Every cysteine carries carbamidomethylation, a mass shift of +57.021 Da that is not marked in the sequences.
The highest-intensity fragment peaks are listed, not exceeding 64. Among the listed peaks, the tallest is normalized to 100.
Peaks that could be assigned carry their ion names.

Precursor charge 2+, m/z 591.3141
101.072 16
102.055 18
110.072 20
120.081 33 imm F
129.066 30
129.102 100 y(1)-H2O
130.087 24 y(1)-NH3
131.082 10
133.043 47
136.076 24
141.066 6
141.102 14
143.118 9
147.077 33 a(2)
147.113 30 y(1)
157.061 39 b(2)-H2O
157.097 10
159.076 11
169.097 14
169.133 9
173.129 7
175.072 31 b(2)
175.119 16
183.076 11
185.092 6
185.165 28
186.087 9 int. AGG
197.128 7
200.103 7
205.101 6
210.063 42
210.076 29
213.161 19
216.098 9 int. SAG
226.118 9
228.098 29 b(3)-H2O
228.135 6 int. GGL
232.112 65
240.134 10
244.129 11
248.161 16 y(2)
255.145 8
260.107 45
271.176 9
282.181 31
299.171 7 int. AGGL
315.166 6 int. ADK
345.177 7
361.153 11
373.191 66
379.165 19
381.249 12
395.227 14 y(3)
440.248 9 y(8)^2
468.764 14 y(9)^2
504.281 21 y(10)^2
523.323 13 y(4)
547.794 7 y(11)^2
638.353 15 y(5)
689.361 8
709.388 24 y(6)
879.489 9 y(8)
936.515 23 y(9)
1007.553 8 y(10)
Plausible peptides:
#1 SSAGGLADKFTK (near certain)
PTMs: none
Error: +4.1 ppm
Bond coverage: 10 of 11
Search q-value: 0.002
Precursor neutral mass: 1180.614 Da
Stretches of unproven order: G5-L6

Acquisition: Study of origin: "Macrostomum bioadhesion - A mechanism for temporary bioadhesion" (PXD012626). Sampled organism(s): Macrostomum lignano. Sample details: strain: DV1. Digestion: trypsin. Spectra were acquired by HCD fragmentation; the instrument was Q Exactive.